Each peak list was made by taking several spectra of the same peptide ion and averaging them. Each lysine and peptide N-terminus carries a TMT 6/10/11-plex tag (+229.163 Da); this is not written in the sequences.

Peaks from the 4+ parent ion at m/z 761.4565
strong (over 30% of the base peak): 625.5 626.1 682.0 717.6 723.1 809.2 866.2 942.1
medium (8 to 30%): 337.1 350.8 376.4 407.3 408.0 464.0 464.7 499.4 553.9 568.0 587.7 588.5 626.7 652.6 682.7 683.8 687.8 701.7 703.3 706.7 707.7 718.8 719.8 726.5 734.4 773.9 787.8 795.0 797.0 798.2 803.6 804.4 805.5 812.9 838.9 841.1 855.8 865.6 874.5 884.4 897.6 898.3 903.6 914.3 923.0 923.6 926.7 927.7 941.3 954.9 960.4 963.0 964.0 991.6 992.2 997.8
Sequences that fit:
#1 KLLLAHDLATAAELKDM[Oxidation]EK (high, 99%)
Modifications: oxidation on M17 | Theoretical neutral mass: 3041.7970 Da | Bonds covered: 12 of 18 | Order not shown by the fragments: K1-L2, T10-A11, A12-E13, K15-E18
Peak assignments:
350.8 → b2(2+)
376.4 → y1
407.3 → b3(2+)
464.0 → b4(2+)
499.4 → b5(2+)
568.0 → b6(2+)
625.5 → b7(2+)
682.0 → b8(2+)
717.6 → b9(2+)
803.6 → b11(2+)
805.5 → y10(2+)
841.1 → y11(2+)
897.6 → y12(2+)
903.6 → b13(2+)
926.7 → b4
927.7 → b4+i
960.4 → b14(2+)
997.8 → b5

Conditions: The sample was sourced from Zea mays. Fragmented by CID. Expect fragment mass errors of up to 0.5 m/z.